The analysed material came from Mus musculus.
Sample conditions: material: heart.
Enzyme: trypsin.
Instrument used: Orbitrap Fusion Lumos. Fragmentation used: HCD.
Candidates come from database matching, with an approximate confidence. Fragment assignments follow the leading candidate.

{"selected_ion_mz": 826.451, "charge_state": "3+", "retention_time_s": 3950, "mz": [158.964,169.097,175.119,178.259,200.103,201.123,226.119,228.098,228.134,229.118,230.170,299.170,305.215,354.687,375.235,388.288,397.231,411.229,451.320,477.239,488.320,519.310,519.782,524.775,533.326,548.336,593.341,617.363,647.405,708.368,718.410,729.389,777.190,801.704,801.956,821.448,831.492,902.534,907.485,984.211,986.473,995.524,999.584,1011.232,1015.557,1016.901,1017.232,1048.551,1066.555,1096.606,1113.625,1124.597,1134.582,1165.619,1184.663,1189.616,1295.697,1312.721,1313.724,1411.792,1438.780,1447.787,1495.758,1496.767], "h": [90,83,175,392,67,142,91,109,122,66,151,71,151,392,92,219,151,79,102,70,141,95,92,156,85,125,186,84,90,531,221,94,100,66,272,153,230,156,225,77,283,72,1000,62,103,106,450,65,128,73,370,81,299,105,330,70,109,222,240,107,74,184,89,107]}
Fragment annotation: 175.119 is y1+ +R, 375.235 is y3+ +SL, 488.320 is y4+ +L, 617.363 is y5+ +E, 718.410 is y6+ +T, 831.492 is y7+ +L, 902.534 is y8+ +A, 999.584 is y9+ +P, 1113.625 is y10+ +N, 1184.663 is y11+ +A, 1312.721 is y12+ +Q, 1411.792 is y13+ +V, 593.341 is b2+ +C(cam)K(tmtpro), 708.368 is b3+ +D, 354.687 is b3++, 821.448 is b4+ +I, 411.229 is b4++, 995.524 is b6+ +SS, 1066.555 is b7+ +A, 1165.619 is b8+ +V, 1096.606 is y10-NH3+, 1295.697 is y12-NH3+, 1048.551 is b7-H2O+, 524.775 is b7-H2O++, 169.097 is int. PA, 200.103 is int. QA, 201.123 is int. IS, 228.134 is int. VQ, 229.118 is int. DI, 299.170 is int. AVQ, 548.336 is int. K(tmtpro)D, 305.215 is intact tag, 1313.724 is y12+ iso1
Call: C(cam)K(tmtpro)DISSAVQANPALTELSLR
ID confidence: confident, 99%
Theoretical neutral mass: 2476.3280 Da; Intensity explained: 58%; Species: Mus musculus; Observed mass: 2476.331 Da; Order taken from the database: C1-K2, S18-L19